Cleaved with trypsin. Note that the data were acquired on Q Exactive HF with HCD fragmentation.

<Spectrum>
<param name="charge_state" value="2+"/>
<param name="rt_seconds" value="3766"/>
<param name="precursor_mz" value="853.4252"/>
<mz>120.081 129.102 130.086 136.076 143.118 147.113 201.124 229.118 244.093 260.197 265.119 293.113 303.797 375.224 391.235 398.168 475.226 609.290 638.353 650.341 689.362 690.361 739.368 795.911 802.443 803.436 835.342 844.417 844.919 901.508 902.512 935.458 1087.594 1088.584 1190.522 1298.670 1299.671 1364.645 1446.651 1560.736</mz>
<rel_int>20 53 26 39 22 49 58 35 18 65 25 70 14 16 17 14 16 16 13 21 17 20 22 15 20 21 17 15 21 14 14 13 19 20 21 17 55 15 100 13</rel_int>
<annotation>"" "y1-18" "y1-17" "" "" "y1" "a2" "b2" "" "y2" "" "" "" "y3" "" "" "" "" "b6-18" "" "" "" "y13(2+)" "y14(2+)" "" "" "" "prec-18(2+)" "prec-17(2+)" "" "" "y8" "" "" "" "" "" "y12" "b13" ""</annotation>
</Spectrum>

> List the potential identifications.
DILNSIDREMSGDLK - 0.99

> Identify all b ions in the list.
b2 and b13.